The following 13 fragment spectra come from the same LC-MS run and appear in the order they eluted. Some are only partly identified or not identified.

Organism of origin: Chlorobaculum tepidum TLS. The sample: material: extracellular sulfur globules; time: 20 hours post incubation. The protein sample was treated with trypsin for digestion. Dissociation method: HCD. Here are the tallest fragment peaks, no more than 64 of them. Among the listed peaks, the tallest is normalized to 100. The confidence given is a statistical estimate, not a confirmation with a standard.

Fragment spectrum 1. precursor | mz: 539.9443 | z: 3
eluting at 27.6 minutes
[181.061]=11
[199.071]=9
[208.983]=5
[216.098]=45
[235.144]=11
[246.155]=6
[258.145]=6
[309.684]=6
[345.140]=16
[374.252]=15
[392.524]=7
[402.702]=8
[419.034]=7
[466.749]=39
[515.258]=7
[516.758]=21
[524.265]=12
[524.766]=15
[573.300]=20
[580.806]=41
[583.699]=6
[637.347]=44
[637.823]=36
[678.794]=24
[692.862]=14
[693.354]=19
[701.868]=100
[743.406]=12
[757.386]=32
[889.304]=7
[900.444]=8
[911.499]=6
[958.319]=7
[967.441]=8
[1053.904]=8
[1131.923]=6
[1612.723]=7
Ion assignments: 199.071: b2-NH3; 216.098: b2; 345.140: b3; 374.252: y3; 466.749: y8 2+; 515.258: y9-H2O 2+; 524.265: y9 2+; 524.766: y9 2+ isotope; 580.806: y10 2+; 637.347: y11 2+; 692.862: y12-H2O 2+; 693.354: y12-NH3 2+; 701.868: y12 2+
Top hit: SQEIIDSARDEARK
Conf.: very likely
Elemental formula: C65H112N22O26; Explained intensity: 58%; Bond coverage: 6 of 13; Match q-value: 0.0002; Source protein: Gas vesicle protein (CT1907, Q8KB82); Taxon: Chlorobaculum tepidum; Precursor neutral mass: 1616.811 Da

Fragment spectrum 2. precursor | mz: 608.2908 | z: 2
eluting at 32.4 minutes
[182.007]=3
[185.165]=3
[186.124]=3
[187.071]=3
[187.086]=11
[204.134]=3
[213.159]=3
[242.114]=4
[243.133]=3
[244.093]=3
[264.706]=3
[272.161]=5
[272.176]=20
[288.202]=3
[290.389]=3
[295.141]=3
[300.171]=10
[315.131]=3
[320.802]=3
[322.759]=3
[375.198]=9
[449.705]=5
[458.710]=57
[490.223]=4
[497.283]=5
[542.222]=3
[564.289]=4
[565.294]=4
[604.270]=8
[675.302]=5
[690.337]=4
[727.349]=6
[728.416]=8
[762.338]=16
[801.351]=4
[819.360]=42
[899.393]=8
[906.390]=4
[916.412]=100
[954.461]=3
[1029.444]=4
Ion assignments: 187.071: DA internal; 242.114: PGS internal; 272.176: a2; 300.171: b2; 375.198: y3; 449.705: y9-H2O 2+; 458.710: y9 2+; 490.223: y4; 542.222: PGSAND internal; 604.270: y5; 675.302: y6; 762.338: y7; 801.351: y8-H2O; 819.360: y8; 899.393: y9-NH3; 916.412: y9
Top hit: LWPGSANDAER
Conf.: near certain
Elemental formula: C52H78N16O18; Explained intensity: 75%; Bond coverage: 7 of 10; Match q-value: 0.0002; Source protein: Lipoprotein, putative (CT0711, Q8KEH8); Taxon: Chlorobaculum tepidum; Precursor neutral mass: 1214.567 Da

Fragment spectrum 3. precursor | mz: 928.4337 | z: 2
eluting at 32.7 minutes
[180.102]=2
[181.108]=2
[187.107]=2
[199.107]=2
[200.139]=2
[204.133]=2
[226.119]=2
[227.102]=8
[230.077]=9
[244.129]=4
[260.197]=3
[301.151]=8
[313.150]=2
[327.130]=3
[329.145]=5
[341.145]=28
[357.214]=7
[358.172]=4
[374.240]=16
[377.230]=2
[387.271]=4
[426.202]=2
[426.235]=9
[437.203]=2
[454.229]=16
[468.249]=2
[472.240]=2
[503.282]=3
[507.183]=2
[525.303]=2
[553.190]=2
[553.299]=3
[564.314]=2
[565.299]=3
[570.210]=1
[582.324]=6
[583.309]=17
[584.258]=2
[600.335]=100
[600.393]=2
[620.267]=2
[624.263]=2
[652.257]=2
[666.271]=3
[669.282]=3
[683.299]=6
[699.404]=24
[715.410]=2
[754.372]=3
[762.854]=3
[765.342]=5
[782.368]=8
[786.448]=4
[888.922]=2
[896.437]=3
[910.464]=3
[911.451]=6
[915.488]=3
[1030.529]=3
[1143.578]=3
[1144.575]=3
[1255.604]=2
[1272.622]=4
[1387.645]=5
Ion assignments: 387.271: y3; 584.258: b5; 669.282: b13-NH3 2+; 715.410: y7; 762.854: y14 2+; 786.448: y8; 896.437: prec-CH4SO 2+; 915.488: y9; 1143.578: y11; 1144.575: y11 isotope; 1255.604: y12-NH3; 1272.622: y12; 1387.645: y13
Top hit: LM(ox)AHDENNEAGVGDLVR
Conf.: very likely
Elemental formula: C75H122N24O29S; Explained intensity: 10%; Bond coverage: 8 of 16; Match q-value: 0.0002; Source protein: Small ribosomal subunit protein uS17 (rpsQ, Q8KAI1); Taxon: Chlorobaculum tepidum; Precursor neutral mass: 1854.853 Da

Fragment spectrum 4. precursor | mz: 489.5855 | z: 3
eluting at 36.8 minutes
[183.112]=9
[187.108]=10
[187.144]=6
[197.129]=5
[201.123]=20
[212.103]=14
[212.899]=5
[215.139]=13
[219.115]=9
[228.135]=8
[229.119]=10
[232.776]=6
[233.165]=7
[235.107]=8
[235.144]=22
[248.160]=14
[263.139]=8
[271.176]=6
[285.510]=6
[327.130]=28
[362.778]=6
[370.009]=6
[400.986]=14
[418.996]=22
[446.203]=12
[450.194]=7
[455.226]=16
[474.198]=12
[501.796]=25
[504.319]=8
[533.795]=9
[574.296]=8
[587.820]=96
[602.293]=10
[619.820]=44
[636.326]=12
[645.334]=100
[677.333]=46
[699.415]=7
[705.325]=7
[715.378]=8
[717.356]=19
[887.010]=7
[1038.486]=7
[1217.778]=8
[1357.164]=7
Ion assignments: 201.123: a2; 229.119: b2; 271.176: y2-NH3; 501.796: y8-CH4SO 2+; 533.795: y8 2+; 587.820: y10-CH4SO 2+; 619.820: y10 2+; 645.334: y5-NH3; 677.333: y11 2+; 699.415: y6-CH4SO
Top hit: IDGDRFTQM(ox)VIR
Conf.: very likely
Elemental formula: C62H103N19O20S; Explained intensity: 49%; Bond coverage: 3 of 11; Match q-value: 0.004; Source protein: Hydrolase, haloacid dehalogenase-like family (CT1315, Q8KCU5); Taxon: Chlorobaculum tepidum; Precursor neutral mass: 1465.735 Da

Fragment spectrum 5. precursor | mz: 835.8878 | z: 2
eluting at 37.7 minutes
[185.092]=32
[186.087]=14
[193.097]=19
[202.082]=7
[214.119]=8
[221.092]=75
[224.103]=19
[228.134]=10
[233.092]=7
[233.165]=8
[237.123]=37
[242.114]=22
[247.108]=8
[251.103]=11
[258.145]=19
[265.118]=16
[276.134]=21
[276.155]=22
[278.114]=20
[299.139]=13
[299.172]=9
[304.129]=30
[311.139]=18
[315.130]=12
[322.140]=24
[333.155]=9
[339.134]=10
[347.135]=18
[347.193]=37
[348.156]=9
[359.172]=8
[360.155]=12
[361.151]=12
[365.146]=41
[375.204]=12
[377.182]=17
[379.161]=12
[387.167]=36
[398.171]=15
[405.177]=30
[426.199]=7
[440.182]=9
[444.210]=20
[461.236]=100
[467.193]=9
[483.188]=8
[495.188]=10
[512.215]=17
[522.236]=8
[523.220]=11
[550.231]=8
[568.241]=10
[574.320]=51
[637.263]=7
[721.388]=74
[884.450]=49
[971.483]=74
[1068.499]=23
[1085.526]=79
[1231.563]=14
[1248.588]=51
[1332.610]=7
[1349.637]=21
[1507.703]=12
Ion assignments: 186.087: NA internal; 193.097: a2; 202.082: NS internal; 221.092: b2; 228.134: IN internal; 233.092: SY-H2O internal; 237.123: TY-CO internal; 247.108: TY-H2O internal; 251.103: SY internal; 258.145: y2-H2O; 265.118: TY internal; 276.155: y2; 278.114: YN internal; 299.172: INA internal; 304.129: b3-H2O; 311.139: YF internal; 315.130: NAE internal; 322.140: b3; 347.135: YNS-H2O internal; 347.193: y3; 361.151: TYN-H2O internal; 365.146: YNS internal; 375.204: FIN internal; 379.161: TYN internal; 398.171: SYF internal; 405.177: b4-H2O; 444.210: y4-NH3; 461.236: y4; 512.215: NSYF internal; 568.241: b5-H2O; 574.320: y5; 721.388: y6; 884.450: y7; 971.483: y8; 1068.499: y9-NH3; 1085.526: y9; 1231.563: y10-NH3; 1248.588: y10; 1332.610: y11-NH3; 1349.637: y11; 1507.703: y13
Top hit: YGTTYNSYFINAEK
Conf.: near certain
Elemental formula: C77H107N17O25; Explained intensity: 79%; Bond coverage: 12 of 13; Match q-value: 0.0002; Source protein: Rubredoxin:oxygen oxidoreductase, putative (CT2285, Q8KA83); Taxon: Chlorobaculum tepidum; Precursor neutral mass: 1669.761 Da

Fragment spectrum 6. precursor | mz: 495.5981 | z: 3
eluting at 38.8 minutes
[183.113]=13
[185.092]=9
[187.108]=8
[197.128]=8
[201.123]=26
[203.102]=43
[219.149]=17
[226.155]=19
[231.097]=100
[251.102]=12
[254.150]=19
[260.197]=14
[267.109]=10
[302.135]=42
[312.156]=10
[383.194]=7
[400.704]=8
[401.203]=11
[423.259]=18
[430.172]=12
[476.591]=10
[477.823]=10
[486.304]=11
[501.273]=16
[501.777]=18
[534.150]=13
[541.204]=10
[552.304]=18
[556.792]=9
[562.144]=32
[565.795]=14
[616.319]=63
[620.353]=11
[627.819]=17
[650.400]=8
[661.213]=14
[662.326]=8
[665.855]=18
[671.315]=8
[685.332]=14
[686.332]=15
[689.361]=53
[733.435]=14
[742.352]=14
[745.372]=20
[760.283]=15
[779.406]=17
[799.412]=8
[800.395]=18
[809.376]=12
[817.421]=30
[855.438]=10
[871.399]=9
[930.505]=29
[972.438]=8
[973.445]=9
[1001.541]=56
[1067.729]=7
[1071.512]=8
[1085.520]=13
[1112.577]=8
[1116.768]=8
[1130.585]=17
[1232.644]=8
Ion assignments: 226.155: a3; 254.150: b3; 260.197: y2; 302.135: TEA internal; 400.704: y6-NH3 2+; 401.203: VTEA internal; 423.259: y3; 430.172: HEY internal; 476.591: y12 3+; 501.273: y8 2+; 501.777: y8 2+ isotope; 552.304: y4; 556.792: y9-H2O 2+; 565.795: y9 2+; 616.319: y10 2+; 665.855: y11 2+; 689.361: y5; 799.412: y6-H2O; 800.395: y6-NH3; 817.421: y6; 930.505: y7; 1001.541: y8; 1112.577: y9-H2O; 1130.585: y9
Top hit: GPVTEALQHEYLK
Conf.: near certain
Elemental formula: C67H105N17O21; Explained intensity: 46%; Bond coverage: 11 of 12; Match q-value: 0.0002; Source protein: Branched-chain-amino-acid aminotransferase (ilvE, Q8KC21); Taxon: Chlorobaculum tepidum; Precursor neutral mass: 1483.772 Da

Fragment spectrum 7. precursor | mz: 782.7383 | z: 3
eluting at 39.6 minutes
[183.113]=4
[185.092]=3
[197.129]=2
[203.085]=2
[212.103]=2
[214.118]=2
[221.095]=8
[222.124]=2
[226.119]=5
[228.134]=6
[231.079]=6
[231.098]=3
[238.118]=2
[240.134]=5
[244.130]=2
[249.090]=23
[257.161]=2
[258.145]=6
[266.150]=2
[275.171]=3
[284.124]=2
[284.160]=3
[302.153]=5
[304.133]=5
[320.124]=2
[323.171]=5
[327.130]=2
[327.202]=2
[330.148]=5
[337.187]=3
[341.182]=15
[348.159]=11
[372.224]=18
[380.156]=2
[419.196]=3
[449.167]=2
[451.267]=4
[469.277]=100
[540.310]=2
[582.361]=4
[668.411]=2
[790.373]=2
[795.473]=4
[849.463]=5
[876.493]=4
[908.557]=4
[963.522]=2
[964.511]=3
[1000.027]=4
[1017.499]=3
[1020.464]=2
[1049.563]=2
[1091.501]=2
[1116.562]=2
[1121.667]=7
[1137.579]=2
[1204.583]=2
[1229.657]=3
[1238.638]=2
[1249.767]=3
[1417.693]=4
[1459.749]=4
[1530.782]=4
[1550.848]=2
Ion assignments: 185.092: b2-CH4SO; 214.118: NV internal; 221.095: a2; 226.119: PQ internal; 228.134: IN internal; 231.079: b2-H2O; 231.098: TE internal; 249.090: b2; 257.161: y2-H2O; 258.145: y2-NH3; 275.171: y2; 284.160: b3-CH4SO; 320.124: FGD internal; 323.171: PPQ internal; 327.202: VIN internal; 330.148: b3-H2O; 348.159: b3; 372.224: y3; 419.196: b4; 449.167: EFGD internal; 451.267: y4-H2O; 469.277: y4; 582.361: y5; 795.473: y7; 849.463: y16 2+; 908.557: y8; 964.511: y18 2+; 1000.027: y19 2+; 1049.563: y20 2+; 1121.667: y11; 1249.767: y12; 1550.848: y15
Top hit: M(ox)TVATEFGDEKGGVINVIPPQK
Conf.: near certain
Elemental formula: C103H168N26O34S; Explained intensity: 72%; Bond coverage: 13 of 21; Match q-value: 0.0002; Source protein: Sulfide dehydrogenase, flavoprotein subunit (fccB-1, Q8KDN1); Taxon: Chlorobaculum tepidum; Precursor neutral mass: 2345.193 Da

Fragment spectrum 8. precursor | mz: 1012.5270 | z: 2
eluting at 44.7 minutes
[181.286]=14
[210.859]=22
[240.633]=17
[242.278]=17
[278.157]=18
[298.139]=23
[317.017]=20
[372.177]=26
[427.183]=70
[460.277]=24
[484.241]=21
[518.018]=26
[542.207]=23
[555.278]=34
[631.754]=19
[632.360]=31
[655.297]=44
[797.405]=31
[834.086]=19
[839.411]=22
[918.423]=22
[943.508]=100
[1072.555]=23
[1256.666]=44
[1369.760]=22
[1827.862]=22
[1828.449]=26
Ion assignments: 298.139: PAE internal; 372.177: EEI internal; 427.183: PAEE internal; 460.277: y4; 484.241: PVDTA internal; 555.278: PVDTAA internal; 632.360: y6; 655.297: b6; 839.411: b8; 943.508: y9; 1072.555: y10; 1256.666: y12; 1369.760: y13
Top hit: IDPAEEIALEPVDTAAIEK
Conf.: very likely
Elemental formula: C89H146N20O33; Explained intensity: 62%; Bond coverage: 7 of 18; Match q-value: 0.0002; Source protein: Outer membrane efflux protein, putative (CT1347, Q8KCR6); Taxon: Chlorobaculum tepidum; Precursor neutral mass: 2023.039 Da

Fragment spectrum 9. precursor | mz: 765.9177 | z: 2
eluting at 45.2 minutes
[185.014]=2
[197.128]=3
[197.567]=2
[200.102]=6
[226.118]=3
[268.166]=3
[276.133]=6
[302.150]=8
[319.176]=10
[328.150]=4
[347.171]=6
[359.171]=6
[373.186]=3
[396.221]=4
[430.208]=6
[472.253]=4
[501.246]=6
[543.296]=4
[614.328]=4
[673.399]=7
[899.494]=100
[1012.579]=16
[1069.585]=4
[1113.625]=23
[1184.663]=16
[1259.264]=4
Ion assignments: 200.102: b3; 276.133: AGF internal; 319.176: a4; 328.150: PET internal; 347.171: b4; 501.246: b6-H2O; 614.328: b7-H2O; 673.399: y6; 899.494: y8; 1012.579: y9; 1113.625: y10; 1184.663: y11
Top hit: AAGFATLPETLVNAR
Conf.: very likely
Elemental formula: C68H111N19O21; Explained intensity: 78%; Bond coverage: 6 of 14; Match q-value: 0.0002; Source protein: Helicase HerA central domain-containing protein (CT1094, Q8KDF6); Taxon: Chlorobaculum tepidum; Precursor neutral mass: 1529.821 Da

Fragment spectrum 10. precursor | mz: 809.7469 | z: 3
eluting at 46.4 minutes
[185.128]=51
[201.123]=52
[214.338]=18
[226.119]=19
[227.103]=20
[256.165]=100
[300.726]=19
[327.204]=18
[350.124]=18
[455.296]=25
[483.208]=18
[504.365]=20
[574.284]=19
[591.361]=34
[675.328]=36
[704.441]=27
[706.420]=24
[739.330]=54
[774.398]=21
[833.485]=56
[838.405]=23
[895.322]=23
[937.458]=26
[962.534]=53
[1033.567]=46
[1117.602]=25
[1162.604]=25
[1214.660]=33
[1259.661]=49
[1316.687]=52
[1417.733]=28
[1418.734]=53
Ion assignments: 185.128: b2; 201.123: y2-NH3; 256.165: b3; 574.284: y6-CH4SO; 675.328: y7-CH4SO; 739.330: y7; 774.398: y8-CH4SO; 838.405: y8; 937.458: y18 2+
Top hit: ALAIAGGIAAIM(ox)TGQAYVTSADM(ox)AK
Conf.: toss-up
Precursor neutral mass: 2426.219 Da
Probably mixed in: TVTGPEAEELVLGFR (2+), giving 591.361: y5; 704.441: y6; 833.485: y7; 962.534: y8; 1033.567: y9; 1162.604: y10; 1259.661: y11; 1316.687: y12; 1417.733: y13

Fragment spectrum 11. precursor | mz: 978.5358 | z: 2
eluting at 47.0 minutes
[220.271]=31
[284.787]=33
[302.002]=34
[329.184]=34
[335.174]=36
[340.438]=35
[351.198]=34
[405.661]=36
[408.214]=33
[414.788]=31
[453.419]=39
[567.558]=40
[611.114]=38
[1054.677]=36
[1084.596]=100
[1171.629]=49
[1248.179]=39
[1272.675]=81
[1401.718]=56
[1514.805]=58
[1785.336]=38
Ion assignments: 329.184: b4; 1084.596: y10; 1171.629: y11; 1272.675: y12; 1401.718: y13; 1514.805: y14
Top hit: AISGILETSPGLSVEEVVR
Conf.: very likely
Elemental formula: C85H146N22O30; Explained intensity: 41%; Bond coverage: 6 of 18; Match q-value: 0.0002; Source protein: Holliday junction branch migration complex subunit RuvA (ruvA, Q8KFR0); Taxon: Chlorobaculum tepidum; Precursor neutral mass: 1955.057 Da

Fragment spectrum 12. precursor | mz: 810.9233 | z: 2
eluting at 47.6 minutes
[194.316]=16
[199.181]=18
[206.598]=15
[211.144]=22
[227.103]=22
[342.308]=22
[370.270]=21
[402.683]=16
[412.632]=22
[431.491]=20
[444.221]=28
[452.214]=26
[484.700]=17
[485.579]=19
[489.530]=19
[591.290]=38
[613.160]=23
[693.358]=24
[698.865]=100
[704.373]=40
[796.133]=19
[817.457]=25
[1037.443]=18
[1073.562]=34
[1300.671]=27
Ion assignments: 211.144: IP internal; 227.103: PE internal; 444.221: y4; 452.214: PPEQ internal; 591.290: y5; 693.358: PPEQQI internal; 698.865: y12 2+; 704.373: y6; 817.457: y7
Top hit: (pyro)-QIPPEQQIIFGPDR
Conf.: very likely
Elemental formula: C74H113N19O22; Explained intensity: 50%; Bond coverage: 5 of 13; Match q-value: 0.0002; Source protein: Quinolinate synthase (nadA, Q8KEW2); Taxon: Chlorobaculum tepidum; Precursor neutral mass: 1619.832 Da

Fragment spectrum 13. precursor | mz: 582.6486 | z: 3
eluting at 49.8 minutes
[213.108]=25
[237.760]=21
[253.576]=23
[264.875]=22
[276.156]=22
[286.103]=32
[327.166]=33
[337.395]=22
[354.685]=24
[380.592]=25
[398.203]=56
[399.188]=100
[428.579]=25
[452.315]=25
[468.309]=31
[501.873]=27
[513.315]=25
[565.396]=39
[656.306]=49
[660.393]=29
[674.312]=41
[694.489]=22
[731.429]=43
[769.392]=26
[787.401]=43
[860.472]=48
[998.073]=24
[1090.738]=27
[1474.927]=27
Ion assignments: 276.156: y2; 327.166: TGPA internal; 656.306: b7-H2O; 660.393: y6; 674.312: b7; 731.429: y7; 769.392: b8-H2O; 787.401: b8; 860.472: y8
Top hit: FTGPAAEIVEAGTLLEK
Conf.: very likely
Elemental formula: C79H128N18O26; Explained intensity: 35%; Bond coverage: 6 of 16; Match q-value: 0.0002; Source protein: Multidrug resistance protein, AcrB/AcrD family (CT1287, Q8KCX0); Taxon: Chlorobaculum tepidum; Precursor neutral mass: 1744.924 Da